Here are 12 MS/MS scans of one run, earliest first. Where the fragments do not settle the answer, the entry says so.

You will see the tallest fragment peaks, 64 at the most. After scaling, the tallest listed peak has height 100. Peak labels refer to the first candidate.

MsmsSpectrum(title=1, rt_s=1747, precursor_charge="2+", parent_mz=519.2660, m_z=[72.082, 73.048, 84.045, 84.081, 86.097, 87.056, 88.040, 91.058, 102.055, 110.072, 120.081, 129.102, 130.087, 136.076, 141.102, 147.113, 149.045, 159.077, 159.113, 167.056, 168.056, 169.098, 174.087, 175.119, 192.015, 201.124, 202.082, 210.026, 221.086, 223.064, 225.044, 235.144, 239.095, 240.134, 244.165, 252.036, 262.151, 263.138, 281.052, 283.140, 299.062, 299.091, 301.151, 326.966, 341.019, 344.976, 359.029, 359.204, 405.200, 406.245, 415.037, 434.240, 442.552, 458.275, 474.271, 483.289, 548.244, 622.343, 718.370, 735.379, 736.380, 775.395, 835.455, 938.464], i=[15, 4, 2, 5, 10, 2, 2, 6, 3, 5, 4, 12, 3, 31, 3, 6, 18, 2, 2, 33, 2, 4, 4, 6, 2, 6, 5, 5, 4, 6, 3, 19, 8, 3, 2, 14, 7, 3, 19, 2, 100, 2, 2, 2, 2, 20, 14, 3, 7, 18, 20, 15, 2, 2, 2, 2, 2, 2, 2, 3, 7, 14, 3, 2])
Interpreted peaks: Imm-V (72.082), Imm-Q-NH3 (84.045), Imm-K-NH3 (84.081), Imm-L/I (86.097), Imm-D (88.040), y1-H2O+ (129.102), y1-NH3+ (130.087), Imm-Y (136.076), y1+ (147.113), a2+ (235.144), b2+ (263.138), y7+ (718.370), y8+ (775.395), y9+ (938.464)
Best candidate: VYGGSADQLK (very likely)

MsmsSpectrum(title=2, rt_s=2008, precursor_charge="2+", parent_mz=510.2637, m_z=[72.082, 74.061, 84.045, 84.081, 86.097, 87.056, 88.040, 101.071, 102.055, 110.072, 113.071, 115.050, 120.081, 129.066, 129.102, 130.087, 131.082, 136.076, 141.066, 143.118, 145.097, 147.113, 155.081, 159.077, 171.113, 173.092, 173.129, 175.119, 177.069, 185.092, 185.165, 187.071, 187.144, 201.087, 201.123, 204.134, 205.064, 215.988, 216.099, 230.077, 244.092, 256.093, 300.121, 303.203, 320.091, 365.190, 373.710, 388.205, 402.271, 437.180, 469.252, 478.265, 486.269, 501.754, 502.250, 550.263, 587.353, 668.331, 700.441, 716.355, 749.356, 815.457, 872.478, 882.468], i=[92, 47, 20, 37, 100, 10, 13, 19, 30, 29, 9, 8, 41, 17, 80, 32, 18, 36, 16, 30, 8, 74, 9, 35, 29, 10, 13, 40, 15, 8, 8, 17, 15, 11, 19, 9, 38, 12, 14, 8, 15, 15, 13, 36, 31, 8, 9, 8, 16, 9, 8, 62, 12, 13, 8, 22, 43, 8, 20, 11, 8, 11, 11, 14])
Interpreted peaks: Imm-V (72.082), Imm-Q-NH3 (84.045), Imm-K-NH3 (84.081), Imm-L/I (86.097), Imm-D (88.040), Imm-Q (101.071), y1-H2O+ (129.102), y1-NH3+ (130.087), b2-CH4SO+ (141.066), y1+ (147.113), a2+ (177.069), b2+ (205.064), b3-CH4SO+ (256.093), y3+ (303.203), b3+ (320.091), y4+ (402.271), prec-CH4SO++ (478.265), prec-NH3++ (501.754), y6+ (587.353), y7+ (700.441), y8+ (815.457), y9+ (872.478)
Best candidate: M[+15.9949]GDLGQVGVK (near certain)

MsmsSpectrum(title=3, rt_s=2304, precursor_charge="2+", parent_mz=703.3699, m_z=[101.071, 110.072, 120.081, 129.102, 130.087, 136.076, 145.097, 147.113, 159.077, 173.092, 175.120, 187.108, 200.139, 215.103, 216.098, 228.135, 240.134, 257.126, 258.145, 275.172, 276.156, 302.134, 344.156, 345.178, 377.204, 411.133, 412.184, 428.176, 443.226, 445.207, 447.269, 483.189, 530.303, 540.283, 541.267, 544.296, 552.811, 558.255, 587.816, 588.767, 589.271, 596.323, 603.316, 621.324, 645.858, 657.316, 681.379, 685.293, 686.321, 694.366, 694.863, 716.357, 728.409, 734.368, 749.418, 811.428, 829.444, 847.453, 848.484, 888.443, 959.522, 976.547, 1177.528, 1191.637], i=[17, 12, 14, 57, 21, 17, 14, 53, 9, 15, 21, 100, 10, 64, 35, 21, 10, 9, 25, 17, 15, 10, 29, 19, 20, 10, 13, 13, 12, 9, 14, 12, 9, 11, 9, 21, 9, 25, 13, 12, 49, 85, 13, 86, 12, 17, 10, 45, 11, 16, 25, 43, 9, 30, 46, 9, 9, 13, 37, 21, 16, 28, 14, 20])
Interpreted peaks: Imm-Q (101.071), Imm-F (120.081), y1-H2O+ (129.102), y1-NH3+ (130.087), y1+ (147.113), a2+ (187.108), int. QV-CO (200.139), b2+ (215.103), int. SQ (216.098), int. QV (228.135), int. QQ (257.126), y2-H2O+ (258.145), y2+ (276.156), b3+ (302.134), int. SQQ (344.156), y3+ (377.204), b4-H2O+ (412.184), int. VSQQ (443.226), y9-NH3++ (544.296), y9++ (552.811), b5+ (558.255), y10-NH3++ (587.816), y10++ (596.323), y5-H2O+ (603.316), y5+ (621.324), y11++ (645.858), b6+ (657.316), prec-H2O++ (694.366), prec-NH3++ (694.863), y6+ (749.418), y7+ (848.484), y8-NH3+ (959.522), y8+ (976.547), y10+ (1191.637)
Best candidate: DVSQQVKPFTEK (near certain)

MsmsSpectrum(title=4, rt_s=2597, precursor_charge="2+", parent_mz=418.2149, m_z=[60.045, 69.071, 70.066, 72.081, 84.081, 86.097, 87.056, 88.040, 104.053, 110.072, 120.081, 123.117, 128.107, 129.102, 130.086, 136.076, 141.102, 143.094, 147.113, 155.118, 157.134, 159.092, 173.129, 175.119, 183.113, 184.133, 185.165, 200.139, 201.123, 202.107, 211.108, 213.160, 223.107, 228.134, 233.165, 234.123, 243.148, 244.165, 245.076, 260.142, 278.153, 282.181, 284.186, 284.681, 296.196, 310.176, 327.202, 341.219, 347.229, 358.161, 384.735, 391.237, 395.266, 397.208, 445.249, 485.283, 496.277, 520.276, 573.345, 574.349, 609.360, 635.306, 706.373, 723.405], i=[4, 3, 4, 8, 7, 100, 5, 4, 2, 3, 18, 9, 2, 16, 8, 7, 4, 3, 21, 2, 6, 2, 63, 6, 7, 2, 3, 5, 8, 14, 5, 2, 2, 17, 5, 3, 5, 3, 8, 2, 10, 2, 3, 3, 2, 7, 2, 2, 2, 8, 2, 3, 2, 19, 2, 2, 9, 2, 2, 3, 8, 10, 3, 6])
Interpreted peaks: a1+ (60.045), Imm-K-NH3 (84.081), Imm-L/I (86.097), Imm-D (88.040), Imm-M (104.053), y1-H2O+ (129.102), y1-NH3+ (130.086), y1+ (147.113), a2+ (173.129), b2-H2O+ (183.113), b2+ (201.123), int. DE (245.076), y2-H2O+ (260.142), y2+ (278.153), int. LDE (358.161), y3+ (391.237), y4+ (520.276), y5+ (635.306)
Best candidate: SLDEIMK (near certain)
Apparently also in the isolation window: INLVSYK (2+), giving b2+ (228.134), y2+ (310.176), b3+ (341.219), y3+ (397.208), y4+ (496.277), y5+ (609.360), y6+ (723.405)

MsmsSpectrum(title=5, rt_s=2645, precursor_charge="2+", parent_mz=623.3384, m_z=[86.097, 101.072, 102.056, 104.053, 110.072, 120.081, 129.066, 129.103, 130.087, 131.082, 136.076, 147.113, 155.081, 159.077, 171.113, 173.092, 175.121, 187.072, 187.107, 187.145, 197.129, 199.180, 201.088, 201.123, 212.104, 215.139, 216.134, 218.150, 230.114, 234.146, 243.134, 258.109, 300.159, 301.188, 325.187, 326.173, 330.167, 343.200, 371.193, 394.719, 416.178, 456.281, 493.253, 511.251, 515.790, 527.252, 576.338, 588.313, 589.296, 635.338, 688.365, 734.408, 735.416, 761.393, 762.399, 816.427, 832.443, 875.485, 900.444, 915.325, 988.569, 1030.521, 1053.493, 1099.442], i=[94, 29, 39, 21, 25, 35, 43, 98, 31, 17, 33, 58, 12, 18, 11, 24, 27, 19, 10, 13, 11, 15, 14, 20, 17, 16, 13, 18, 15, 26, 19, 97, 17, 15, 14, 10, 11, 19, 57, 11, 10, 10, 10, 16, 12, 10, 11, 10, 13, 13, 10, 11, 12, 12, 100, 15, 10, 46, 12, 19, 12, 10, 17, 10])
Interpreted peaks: Imm-L/I (86.097), a2+ (101.072), Imm-E (102.056), b2+ (129.066), y1-H2O+ (129.103), y1-NH3+ (130.087), y1+ (147.113), int. GE-CO (159.077), int. IG (171.113), int. GE (187.072), int. TI-CO (187.145), int. TI-H2O (197.129), int. IS (201.123), int. TI (215.139), y2-H2O+ (216.134), a3+ (230.114), y2+ (234.146), int. EL (243.134), b3+ (258.109), int. GEL (300.159), a4+ (343.200), b4+ (371.193), int. GEQT (416.178), y5+ (576.338), y7+ (762.399), y8+ (875.485), y9+ (988.569)
Best candidate: AGELIGEQTISK (near certain)

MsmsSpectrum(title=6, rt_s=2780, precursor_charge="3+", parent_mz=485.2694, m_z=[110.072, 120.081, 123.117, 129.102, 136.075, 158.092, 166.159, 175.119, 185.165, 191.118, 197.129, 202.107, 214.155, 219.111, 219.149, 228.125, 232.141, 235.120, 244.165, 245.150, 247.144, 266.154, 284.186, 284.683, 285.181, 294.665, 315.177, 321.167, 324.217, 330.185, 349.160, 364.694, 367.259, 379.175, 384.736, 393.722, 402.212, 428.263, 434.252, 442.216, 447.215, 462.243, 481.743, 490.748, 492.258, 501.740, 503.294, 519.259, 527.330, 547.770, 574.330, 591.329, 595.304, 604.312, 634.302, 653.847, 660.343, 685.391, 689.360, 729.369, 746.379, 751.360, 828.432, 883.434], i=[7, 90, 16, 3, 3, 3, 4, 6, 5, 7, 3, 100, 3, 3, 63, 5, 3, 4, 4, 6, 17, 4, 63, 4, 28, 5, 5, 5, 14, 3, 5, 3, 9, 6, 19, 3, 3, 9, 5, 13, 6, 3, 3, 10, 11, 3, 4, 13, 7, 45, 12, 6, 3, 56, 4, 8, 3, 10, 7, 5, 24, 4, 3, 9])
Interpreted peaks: Imm-H (110.072), y1-NH3+ (158.092), y1+ (175.119), a2+ (214.155), y2+ (232.141), b5-H2O++ (266.154), b6-H2O++ (294.665), y3-CH4SO+ (315.177), b7-H2O++ (330.185), y3+ (379.175), y4-CH4SO+ (428.263), y4+ (492.258), y5-CH4SO+ (527.330), y5+ (591.329), b7-NH3+ (660.343)
Best candidate: QLGLHGASVVIM[+15.9949]GR (very likely)
Apparently also in the isolation window: FVIGGPHGDAGLTGR (3+), giving b2+ (247.144), y5+ (503.294), y6+ (574.330), y7+ (689.360), y8+ (746.379), y9+ (883.434)

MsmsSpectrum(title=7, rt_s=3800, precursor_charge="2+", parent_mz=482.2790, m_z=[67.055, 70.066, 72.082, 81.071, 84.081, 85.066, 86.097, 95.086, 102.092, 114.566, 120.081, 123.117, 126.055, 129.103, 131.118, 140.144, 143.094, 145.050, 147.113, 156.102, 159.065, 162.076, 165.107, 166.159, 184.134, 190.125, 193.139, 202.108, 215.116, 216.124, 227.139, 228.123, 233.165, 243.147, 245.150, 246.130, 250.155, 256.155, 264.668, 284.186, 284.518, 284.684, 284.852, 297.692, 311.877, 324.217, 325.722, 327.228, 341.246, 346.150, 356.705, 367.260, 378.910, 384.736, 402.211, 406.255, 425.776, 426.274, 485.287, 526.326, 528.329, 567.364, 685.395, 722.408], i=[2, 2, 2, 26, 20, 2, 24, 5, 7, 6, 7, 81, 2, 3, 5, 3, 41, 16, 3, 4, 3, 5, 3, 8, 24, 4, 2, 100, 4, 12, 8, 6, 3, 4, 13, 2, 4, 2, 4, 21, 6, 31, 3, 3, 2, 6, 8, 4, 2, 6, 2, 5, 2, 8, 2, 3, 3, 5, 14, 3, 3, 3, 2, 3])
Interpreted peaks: Imm-K-NH3 (84.081), Imm-L/I (86.097), Imm-F (120.081), y1-H2O+ (129.103), y1+ (147.113), y6+ (722.408)
Best candidate: LQDLFSIK (very likely)

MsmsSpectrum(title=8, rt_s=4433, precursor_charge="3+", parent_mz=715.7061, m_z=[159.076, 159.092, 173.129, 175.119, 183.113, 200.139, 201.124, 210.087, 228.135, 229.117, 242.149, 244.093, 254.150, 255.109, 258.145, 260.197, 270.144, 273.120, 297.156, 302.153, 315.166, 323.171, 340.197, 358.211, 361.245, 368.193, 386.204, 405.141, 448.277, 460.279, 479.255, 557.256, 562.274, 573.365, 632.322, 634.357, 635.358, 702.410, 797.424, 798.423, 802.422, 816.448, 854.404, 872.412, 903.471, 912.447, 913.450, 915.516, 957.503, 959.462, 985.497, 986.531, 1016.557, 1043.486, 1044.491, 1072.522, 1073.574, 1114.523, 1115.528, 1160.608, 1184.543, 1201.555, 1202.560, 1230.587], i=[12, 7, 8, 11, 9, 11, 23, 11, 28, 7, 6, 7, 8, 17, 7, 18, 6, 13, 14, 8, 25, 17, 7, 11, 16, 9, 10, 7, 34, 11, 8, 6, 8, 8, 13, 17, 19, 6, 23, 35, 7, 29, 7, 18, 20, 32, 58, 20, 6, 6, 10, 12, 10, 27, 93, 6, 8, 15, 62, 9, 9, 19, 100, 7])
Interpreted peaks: a2+ (201.124), b2+ (229.117), int. SAV (258.145), y2+ (260.197), y4+ (460.279), y5+ (573.365), y6+ (702.410), y7-H2O+ (798.423), y7+ (816.448), b8-H2O+ (854.404), b8+ (872.412), y8+ (915.516), a9+ (957.503), b9+ (985.497), b10+ (1072.522), y10+ (1073.574), y11+ (1160.608), b12+ (1230.587)
Best candidate: LDVGRDESLSSAVNEIAEIK (near certain)
Apparently also in the isolation window: GGISAMDYWSTLK (2+), giving b3+ (228.135), b4+ (315.166), y3+ (361.245), b5+ (386.204), y4+ (448.277), y5+ (634.357), y6+ (797.424), y7+ (912.447), y8+ (1043.486), y9+ (1114.523), y10+ (1201.555)

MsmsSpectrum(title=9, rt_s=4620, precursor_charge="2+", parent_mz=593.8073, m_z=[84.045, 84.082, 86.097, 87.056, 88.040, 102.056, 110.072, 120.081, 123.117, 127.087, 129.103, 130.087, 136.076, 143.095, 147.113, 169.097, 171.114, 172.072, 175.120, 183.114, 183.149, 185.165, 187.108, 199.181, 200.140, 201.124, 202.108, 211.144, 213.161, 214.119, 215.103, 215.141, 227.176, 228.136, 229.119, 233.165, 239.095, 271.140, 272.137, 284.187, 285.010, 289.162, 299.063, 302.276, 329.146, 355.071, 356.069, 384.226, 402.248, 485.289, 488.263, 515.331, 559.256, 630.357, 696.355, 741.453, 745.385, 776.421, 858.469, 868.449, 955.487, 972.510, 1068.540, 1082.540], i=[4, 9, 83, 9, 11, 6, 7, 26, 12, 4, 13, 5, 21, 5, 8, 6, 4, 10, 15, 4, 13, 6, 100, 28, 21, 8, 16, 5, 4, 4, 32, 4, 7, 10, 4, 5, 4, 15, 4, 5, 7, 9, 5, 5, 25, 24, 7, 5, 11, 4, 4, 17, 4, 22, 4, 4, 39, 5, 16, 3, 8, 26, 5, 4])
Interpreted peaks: Imm-L/I (86.097), Imm-N (87.056), a1+ (88.040), y1+ (175.120), a2+ (187.108), int. LL-CO (199.181), int. NL-CO (200.140), int. LD-CO (201.124), int. VN (214.119), b2+ (215.103), int. LL (227.176), int. NL (228.136), int. LD (229.119), y2-NH3+ (272.137), y2+ (289.162), b3+ (329.146), y3+ (402.248), y4+ (515.331), y5+ (630.357), y6+ (745.385), y7+ (858.469), y8-NH3+ (955.487), y8+ (972.510)
Best candidate: DVNLDDLLNR (near certain)

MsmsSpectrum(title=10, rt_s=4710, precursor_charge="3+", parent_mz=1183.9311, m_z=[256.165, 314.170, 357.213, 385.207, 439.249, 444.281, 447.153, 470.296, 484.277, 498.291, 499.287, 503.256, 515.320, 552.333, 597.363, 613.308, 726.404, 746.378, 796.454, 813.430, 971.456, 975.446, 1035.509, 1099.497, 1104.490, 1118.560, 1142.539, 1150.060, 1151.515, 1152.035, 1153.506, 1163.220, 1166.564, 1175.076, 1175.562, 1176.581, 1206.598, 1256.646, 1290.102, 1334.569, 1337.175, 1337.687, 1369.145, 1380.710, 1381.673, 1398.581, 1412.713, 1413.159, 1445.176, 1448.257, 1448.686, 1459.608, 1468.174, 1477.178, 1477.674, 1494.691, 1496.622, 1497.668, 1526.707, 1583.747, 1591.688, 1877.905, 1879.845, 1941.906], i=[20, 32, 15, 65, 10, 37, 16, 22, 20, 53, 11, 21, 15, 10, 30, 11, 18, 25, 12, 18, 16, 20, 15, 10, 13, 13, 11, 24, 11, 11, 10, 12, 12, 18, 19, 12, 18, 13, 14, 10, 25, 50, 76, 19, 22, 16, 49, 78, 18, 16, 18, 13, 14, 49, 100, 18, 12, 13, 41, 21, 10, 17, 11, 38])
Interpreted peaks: b3+ (256.165), int. LAE (314.170), a4+ (357.213), b4+ (385.207), a5+ (470.296), b5+ (498.291), y4+ (503.256), b6+ (597.363), b7+ (726.404), y6+ (746.378), b8+ (813.430), y17++ (971.456), y9+ (975.446), y18++ (1035.509), y10+ (1104.490), y20++ (1150.060), y21++ (1206.598), y12+ (1398.581), y25++ (1412.713), y13+ (1497.668), y17-CH4SO+ (1877.905), y17+ (1941.906)
Best candidate: ALAELVESPEVITQKPSFIVFM[+15.9949]EGGDKDEQAR (near certain)

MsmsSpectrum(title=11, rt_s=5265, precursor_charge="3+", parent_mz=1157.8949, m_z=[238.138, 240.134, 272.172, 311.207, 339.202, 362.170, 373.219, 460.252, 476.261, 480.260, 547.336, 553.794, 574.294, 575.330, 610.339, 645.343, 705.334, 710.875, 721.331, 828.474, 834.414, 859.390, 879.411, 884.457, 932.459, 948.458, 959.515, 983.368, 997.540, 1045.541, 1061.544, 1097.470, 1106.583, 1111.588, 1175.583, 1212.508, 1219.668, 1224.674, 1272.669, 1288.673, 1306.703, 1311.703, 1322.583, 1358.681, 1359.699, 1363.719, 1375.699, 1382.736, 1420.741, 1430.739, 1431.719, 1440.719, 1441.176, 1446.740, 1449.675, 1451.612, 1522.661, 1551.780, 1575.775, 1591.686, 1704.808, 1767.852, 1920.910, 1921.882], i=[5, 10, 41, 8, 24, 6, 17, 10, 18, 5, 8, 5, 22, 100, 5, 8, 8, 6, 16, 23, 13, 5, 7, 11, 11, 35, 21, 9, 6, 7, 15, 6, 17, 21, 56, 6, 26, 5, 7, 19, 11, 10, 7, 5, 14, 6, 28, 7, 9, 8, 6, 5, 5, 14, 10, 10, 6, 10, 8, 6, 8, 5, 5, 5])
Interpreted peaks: int. PAA (240.134), y2+ (272.172), int. VPAA (339.202), y3+ (373.219), y4+ (460.252), b5+ (476.261), b10++ (480.260), a6+ (547.336), b11++ (553.794), y5+ (574.294), b6+ (575.330), b12++ (610.339), int. PGVMFL (645.343), b15++ (710.875), y6+ (721.331), b9+ (828.474), y7+ (834.414), y8-CH4SO+ (884.457), y8+ (948.458), b10+ (959.515), y9-CH4SO+ (997.540), y9+ (1061.544), b11+ (1106.583), y10-CH4SO+ (1111.588), y10+ (1175.583), b12+ (1219.668), y11-CH4SO+ (1224.674), y11+ (1288.673), b13+ (1306.703), y12-CH4SO+ (1311.703), y12-NH3+ (1358.681), b14+ (1363.719), y12+ (1375.699), y13-CH4SO+ (1382.736), b15+ (1420.741), b28-NH3++ (1441.176), y13+ (1446.740), b16+ (1551.780), y14+ (1575.775), y15+ (1704.808), b18+ (1767.852), y17+ (1920.910)
Best candidate: HVPAAVPGVMFLSGGMSEEEASINLNLM[+15.9949]NSTPR (near certain)

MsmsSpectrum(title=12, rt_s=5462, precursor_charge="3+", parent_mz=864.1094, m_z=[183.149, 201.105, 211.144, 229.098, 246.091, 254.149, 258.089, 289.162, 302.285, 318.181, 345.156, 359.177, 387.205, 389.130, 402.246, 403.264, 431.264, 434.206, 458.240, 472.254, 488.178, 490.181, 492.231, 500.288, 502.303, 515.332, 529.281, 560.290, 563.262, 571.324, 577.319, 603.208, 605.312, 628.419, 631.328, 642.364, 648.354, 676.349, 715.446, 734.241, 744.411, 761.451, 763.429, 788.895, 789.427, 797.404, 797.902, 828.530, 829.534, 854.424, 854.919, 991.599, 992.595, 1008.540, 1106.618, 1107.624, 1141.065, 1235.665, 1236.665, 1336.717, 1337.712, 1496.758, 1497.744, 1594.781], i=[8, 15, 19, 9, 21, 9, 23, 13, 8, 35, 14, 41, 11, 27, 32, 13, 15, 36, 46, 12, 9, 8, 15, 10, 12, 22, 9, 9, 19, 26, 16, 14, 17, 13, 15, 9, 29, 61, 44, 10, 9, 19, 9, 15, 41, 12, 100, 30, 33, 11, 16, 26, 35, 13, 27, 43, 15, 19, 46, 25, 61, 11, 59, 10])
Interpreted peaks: a2+ (183.149), b2+ (211.144), y6+ (763.429), y21++ (1141.065)
Best candidate: IPVPATFEGLSEGSGTFHAWAFLR (toss-up) or PNFVLVSSASAERYHRLTEEER (long shot)
Apparently also in the isolation window: MPC[+57.0215]TEDYLSLILNR (2+), giving b2+ (229.098), y2+ (289.162), b3+ (389.130), y3+ (402.246), b4+ (490.181), y4+ (515.332), y5+ (628.419), y6+ (715.446), y7+ (828.530), y8+ (991.599), y9+ (1106.618), y10+ (1235.665), y11+ (1336.717)

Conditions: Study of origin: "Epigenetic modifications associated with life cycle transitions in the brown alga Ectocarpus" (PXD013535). This one is from Ectocarpus siliculosus. The sample: strain: Ec32; material: histones from isolated nuclei; extract: acid-extracted histones, SDS-PAGE gel band, protease digest. Proteins were subjected to digestion with trypsin. Fragmentation was carried out by HCD, with Q Exactive HF-X as the instrument.